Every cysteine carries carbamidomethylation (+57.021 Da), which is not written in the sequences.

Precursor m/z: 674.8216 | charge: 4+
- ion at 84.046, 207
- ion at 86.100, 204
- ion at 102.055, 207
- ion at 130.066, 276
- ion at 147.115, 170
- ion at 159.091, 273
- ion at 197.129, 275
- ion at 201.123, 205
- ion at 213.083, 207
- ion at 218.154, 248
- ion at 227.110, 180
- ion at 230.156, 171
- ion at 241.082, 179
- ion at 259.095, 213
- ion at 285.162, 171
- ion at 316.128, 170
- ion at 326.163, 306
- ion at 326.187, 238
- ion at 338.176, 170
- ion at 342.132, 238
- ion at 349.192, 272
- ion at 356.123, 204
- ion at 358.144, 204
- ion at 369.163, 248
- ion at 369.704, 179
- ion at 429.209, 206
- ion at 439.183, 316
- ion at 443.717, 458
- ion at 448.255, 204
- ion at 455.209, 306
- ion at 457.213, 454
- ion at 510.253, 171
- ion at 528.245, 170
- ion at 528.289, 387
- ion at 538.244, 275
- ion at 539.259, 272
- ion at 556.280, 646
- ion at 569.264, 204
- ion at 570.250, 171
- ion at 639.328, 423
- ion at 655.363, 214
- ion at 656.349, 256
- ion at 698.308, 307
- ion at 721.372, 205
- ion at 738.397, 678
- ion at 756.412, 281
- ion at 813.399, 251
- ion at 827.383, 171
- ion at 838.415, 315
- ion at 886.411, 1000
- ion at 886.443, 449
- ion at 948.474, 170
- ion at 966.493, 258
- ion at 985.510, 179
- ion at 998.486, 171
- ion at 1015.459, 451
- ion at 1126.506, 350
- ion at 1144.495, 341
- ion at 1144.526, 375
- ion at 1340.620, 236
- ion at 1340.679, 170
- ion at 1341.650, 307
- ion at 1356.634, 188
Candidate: VWGNVVTVEWADPVEEPDPEVMAK [confident]
Molecular formula: C122H182N28O39S
Error: -9.9 ppm
Explained intensity: 47%
Bond coverage: 12 of 23
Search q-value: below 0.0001
Organism: Homo sapiens
Order not shown by the fragments: V1-N4, V8-D12, P13-V14, P17-E20
What each peak is: immonium E 102.06 | y1 147.12 | immonium W 159.09 | y2-17 201.12 | y2 218.15 | internal-EPD 342.13 | y3 349.19 | internal-EPDP 439.18 | y8^2+ 443.72 | y4 448.26 | b4 457.21 | internal-PEVMA 528.25 | a5 528.29 | b5-17 539.26 | b5 556.28 | b6 655.36 | y6-18 656.35 | b7-18 738.40 | b7 756.41 | y8 886.44 | b9-18 966.49 | y9 1015.46 | y10-18 1126.51 | y10 1144.53 | y12 1340.62 | b12 1356.63

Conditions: Organism of origin: Homo sapiens. One-shot shotgun proteome profiling of a human induced pluripotent stem cell line without prefractionation, using a long monolithic silica C18 capillary column and a long gradient. Measurements were made in triplicate to build a customised protein database. The proteins were cleaved with trypsin. MS used: TripleTOF 5600.